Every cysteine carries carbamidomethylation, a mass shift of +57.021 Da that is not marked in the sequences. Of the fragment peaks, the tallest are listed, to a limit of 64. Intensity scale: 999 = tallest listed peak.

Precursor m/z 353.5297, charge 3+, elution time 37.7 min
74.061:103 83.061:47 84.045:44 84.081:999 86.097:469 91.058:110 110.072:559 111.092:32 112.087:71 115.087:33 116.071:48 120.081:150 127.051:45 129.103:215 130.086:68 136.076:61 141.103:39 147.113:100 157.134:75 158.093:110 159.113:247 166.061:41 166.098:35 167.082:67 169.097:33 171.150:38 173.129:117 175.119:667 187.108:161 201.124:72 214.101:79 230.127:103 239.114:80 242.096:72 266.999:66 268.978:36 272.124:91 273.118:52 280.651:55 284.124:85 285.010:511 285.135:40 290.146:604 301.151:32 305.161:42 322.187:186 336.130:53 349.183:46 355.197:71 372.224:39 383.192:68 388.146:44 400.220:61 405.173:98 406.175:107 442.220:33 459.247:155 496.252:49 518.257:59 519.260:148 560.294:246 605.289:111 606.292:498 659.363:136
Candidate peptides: {"KGDVVTHFR": "near certain, 99%"}
Mods: none
Calculated mass: 1057.5669 Da
Error: +0.4 ppm
Bond coverage: 6 of 8
Observed mass: 1057.567 Da
Residues the ladder does not order: K1-D3
Matched peaks: Imm-T at 74.061 | Imm-K-NH3 at 84.081 | Imm-H at 110.072 | Imm-R-NH3 at 112.087 | Imm-F at 120.081 | y1-NH3 at 158.093 | b2-NH3 at 169.097 | y1 at 175.119 | y3++ at 230.127 | int. GDV at 272.124 | y4++ at 280.651 | b3-NH3 at 284.124 | b3 at 301.151 | y2-NH3 at 305.161 | y2 at 322.187 | a4 at 372.224 | b4-NH3 at 383.192 | b4 at 400.220 | y3-NH3 at 442.220 | y3 at 459.247 | y4 at 560.294 | y5 at 659.363

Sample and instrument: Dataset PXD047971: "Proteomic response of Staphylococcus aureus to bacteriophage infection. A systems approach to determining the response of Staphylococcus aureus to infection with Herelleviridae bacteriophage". Source organism: Staphylococcus aureus. The sample: strain: SA191REV (sequence type 239); material: cells; medium: LB. Digestion of the proteins employed trypsin. The spectra were recorded on Q Exactive HF.